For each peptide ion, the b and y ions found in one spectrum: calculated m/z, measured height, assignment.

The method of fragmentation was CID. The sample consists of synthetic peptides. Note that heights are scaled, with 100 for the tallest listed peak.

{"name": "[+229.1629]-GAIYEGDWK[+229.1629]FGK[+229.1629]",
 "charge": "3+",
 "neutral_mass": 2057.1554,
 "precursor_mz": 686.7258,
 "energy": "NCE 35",
 "peak_list": [[287.192,1,"b1"],[358.229,3,"b2"],[376.276,1,"y1"],[433.297,4,"y2"],[469.315,2,"y4^2"],[471.313,4,"b3"],[562.355,100,"y5^2"],[580.366,7,"y3"],[634.376,4,"b4"],[648.379,8,"y7^2"],[712.901,2,"y8^2"],[739.906,5,"b9^2"],[763.419,6,"b5"],[794.432,4,"y9^2"],[813.440,3,"b10^2"],[841.951,2,"b11^2"],[850.974,6,"y10^2"],[886.493,2,"y11^2"],[935.467,31,"b7"],[937.624,3,"y4"]]}

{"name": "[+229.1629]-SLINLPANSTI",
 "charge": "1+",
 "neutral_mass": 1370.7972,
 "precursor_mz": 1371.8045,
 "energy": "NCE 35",
 "peak_list": [[430.286,7,"b2"],[543.370,16,"b3"],[602.314,8,"y6"],[657.413,57,"b4"],[715.398,3,"y7"],[770.497,100,"b5"],[829.441,1,"y8"],[867.550,3,"b6"],[938.587,11,"b7"],[1052.630,19,"b8"],[1139.662,15,"b9"],[1240.710,17,"b10"]]}

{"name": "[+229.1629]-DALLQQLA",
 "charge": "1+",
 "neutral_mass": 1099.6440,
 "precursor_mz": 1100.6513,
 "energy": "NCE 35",
 "peak_list": [[345.197,10,"b1"],[416.234,15,"b2"],[529.318,36,"b3"],[642.402,43,"b4"],[770.461,55,"b5"],[898.520,100,"b6"],[1011.604,77,"b7"]]}

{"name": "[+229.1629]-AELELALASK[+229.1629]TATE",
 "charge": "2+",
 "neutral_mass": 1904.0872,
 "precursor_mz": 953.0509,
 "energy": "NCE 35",
 "peak_list": [[301.207,7,"b1"],[430.250,27,"b2"],[525.306,1,"y8^2"],[543.334,16,"b3"],[560.824,1,"y9^2"],[617.366,3,"y10^2"],[672.377,67,"b4"],[681.888,1,"y11^2"],[738.430,1,"y12^2"],[742.958,47,"b10^2"],[778.451,22,"y5"],[785.461,59,"b5"],[793.482,73,"b11^2"],[802.951,10,"y13^2"],[829.000,100,"b12^2"],[856.498,85,"b6"],[865.483,64,"y6"],[879.524,73,"b13^2"],[936.520,49,"y7"],[969.582,39,"b7"],[1040.619,40,"b8"],[1049.604,44,"y8"],[1120.641,42,"y9"],[1127.651,11,"b9"],[1233.725,33,"y10"],[1362.768,17,"y11"],[1475.852,16,"y12"],[1484.909,2,"b10"],[1604.894,7,"y13"]]}

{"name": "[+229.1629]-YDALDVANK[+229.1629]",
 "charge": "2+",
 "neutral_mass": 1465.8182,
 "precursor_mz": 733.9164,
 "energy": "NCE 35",
 "peak_list": [[330.716,2,"y4^2"],[376.276,11,"y1"],[393.234,10,"b1"],[444.771,1,"y6^2"],[480.290,5,"y7^2"],[490.319,16,"y2"],[508.260,72,"b2"],[537.803,2,"y8^2"],[561.356,30,"y3"],[579.298,24,"b3"],[660.424,93,"y4"],[692.382,27,"b4"],[775.451,23,"y5"],[807.409,100,"b5"],[888.535,15,"y6"],[906.477,21,"b6"],[959.572,51,"y7"],[977.514,20,"b7"],[1074.599,16,"y8"],[1091.557,9,"b8"]]}

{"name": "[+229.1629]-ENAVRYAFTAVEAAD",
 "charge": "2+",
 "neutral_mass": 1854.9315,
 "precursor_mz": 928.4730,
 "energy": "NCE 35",
 "peak_list": [[359.213,2,"b1"],[473.256,3,"b2"],[517.285,1,"b7^2"],[544.293,3,"b3"],[575.267,1,"y6"],[590.819,3,"b8^2"],[607.296,2,"y11^2"],[641.343,10,"b9^2"],[643.361,3,"b4"],[676.315,3,"y7"],[676.862,22,"b10^2"],[692.349,6,"y13^2"],[726.396,30,"b11^2"],[749.370,5,"y14^2"],[790.917,81,"b12^2"],[799.462,9,"b5"],[823.383,2,"y8"],[826.436,91,"b13^2"],[861.954,100,"b14^2"],[962.526,2,"b6"],[1033.563,4,"b7"],[1180.631,5,"b8"],[1213.585,2,"y11"],[1281.679,3,"b9"],[1312.653,2,"y12"],[1352.716,5,"b10"],[1383.690,2,"y13"],[1451.784,6,"b11"],[1497.733,4,"y14"],[1580.827,2,"b12"]]}

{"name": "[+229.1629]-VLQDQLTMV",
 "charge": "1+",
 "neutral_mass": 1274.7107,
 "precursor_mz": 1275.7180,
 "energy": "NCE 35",
 "peak_list": [[442.323,8,"b2"],[570.381,16,"b3"],[685.408,100,"b4"],[813.467,68,"b5"],[926.551,87,"b6"],[947.487,3,"y8"],[1027.599,87,"b7"],[1158.639,75,"b8"]]}

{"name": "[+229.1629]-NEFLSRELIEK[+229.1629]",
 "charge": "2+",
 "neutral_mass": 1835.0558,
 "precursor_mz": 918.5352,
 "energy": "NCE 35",
 "peak_list": [[344.213,15,"b1"],[376.276,71,"y1"],[430.768,1,"y5^2"],[473.256,45,"b2"],[488.774,5,"b6^2"],[505.318,51,"y2"],[508.819,4,"y6^2"],[552.335,5,"y7^2"],[553.296,4,"b7^2"],[608.877,8,"y8^2"],[609.838,9,"b8^2"],[618.402,32,"y3"],[620.324,36,"b3"],[666.380,10,"b9^2"],[682.411,100,"y9^2"],[730.901,40,"b10^2"],[731.486,72,"y4"],[733.408,36,"b4"],[746.932,17,"y10^2"],[820.440,10,"b5"],[860.529,45,"y5"],[976.541,23,"b6"],[1016.630,12,"y6"],[1103.662,32,"y7"],[1105.584,29,"b7"],[1216.746,22,"y8"],[1218.668,21,"b8"],[1331.752,46,"b9"],[1363.815,33,"y9"],[1460.795,87,"b10"],[1492.857,10,"y10"]]}

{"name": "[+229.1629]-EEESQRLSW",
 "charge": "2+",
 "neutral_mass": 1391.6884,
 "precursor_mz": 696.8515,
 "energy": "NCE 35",
 "peak_list": [[205.097,3,"y1"],[292.129,8,"y2"],[345.190,7,"y5^2"],[359.213,20,"b1"],[388.706,2,"y6^2"],[453.227,1,"y7^2"],[488.255,21,"b2"],[494.749,30,"b6^2"],[517.749,5,"y8^2"],[551.291,34,"b7^2"],[561.314,5,"y4"],[594.807,100,"b8^2"],[617.298,29,"b3"],[689.373,90,"y5"],[704.330,4,"b4"],[776.405,18,"y6"],[832.389,12,"b5"],[905.448,15,"y7"],[988.490,2,"b6"],[1034.490,15,"y8"],[1101.574,4,"b7"],[1188.606,3,"b8"]]}

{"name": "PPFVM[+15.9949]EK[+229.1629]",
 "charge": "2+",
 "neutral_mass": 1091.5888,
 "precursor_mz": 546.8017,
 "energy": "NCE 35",
 "peak_list": [[195.113,2,"b2"],[342.181,14,"b3"],[376.276,40,"y1"],[441.250,18,"b4"],[498.275,100,"y6^2"],[505.318,32,"y2"],[588.285,34,"b5"],[652.354,30,"y3"],[717.328,8,"b6"],[751.422,30,"y4"],[898.491,10,"y5"],[995.543,4,"y6"]]}

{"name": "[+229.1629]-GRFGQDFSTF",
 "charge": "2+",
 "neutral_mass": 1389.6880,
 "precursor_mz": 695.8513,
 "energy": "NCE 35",
 "peak_list": [[267.134,2,"y2"],[388.224,4,"b5^2"],[443.293,2,"b2"],[445.738,100,"b6^2"],[519.272,7,"b7^2"],[562.788,9,"b8^2"],[590.361,3,"b3"],[613.312,19,"b9^2"],[647.383,1,"b4"],[775.441,2,"b5"],[890.468,5,"b6"],[1037.537,2,"b7"],[1124.569,3,"b8"]]}

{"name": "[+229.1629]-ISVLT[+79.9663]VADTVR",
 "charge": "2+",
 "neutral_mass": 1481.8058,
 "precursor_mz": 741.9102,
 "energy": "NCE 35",
 "peak_list": [[274.187,2,"y2"],[343.254,49,"b1"],[375.235,65,"y3"],[430.286,11,"b2"],[477.736,4,"y8^2"],[490.262,28,"y4"],[527.271,2,"y9^2"],[529.355,24,"b3"],[561.299,31,"y5"],[642.439,50,"b4"],[660.367,100,"y6"],[823.453,11,"b5"],[841.382,7,"y7"],[922.521,5,"b6"],[954.466,10,"y8"],[993.558,16,"b7"],[1053.534,3,"y9"],[1108.585,42,"b8"],[1140.566,17,"y10"],[1209.633,2,"b9"],[1308.701,6,"b10"]]}